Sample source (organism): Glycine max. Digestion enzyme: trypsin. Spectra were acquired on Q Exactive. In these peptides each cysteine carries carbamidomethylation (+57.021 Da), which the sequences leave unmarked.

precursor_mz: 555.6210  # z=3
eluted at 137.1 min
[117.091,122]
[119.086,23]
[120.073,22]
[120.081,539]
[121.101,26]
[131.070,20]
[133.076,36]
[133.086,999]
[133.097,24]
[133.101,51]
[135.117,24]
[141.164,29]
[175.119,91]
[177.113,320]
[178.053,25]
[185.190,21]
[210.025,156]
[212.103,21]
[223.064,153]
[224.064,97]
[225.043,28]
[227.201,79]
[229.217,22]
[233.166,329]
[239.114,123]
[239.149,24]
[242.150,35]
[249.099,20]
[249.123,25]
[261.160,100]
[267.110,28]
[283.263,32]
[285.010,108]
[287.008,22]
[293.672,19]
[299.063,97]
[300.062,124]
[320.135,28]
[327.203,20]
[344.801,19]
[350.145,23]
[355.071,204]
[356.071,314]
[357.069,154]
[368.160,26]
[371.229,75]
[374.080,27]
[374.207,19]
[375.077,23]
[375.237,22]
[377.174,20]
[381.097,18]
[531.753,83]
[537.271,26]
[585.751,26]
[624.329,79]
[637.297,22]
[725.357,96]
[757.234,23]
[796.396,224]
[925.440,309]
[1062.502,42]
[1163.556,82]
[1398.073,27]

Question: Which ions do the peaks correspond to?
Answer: y1 175.119, y4 537.271, y6 725.357, y7 796.396, y8 925.440, y9 1062.502, y9^2 531.753, y10 1163.556, b2 261.160, y11-H2O^2 637.297, a2 233.166, internal THE-H2O 350.145, internal THE 368.160, immonium F 120.081

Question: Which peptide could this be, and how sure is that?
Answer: LFLQTHEATSFNTR
Conf.: 0.99

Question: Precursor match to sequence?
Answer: Against the calculated m/z of 555.6179, the error is +5.6 ppm.

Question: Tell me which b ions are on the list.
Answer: b2.

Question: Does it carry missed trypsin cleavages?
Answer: There are none.

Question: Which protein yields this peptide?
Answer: 2-hydroxyisoflavanone synthase (IFS2, Q9SWR5), residues 91 to 104 (other genes whose proteins hold it: 5).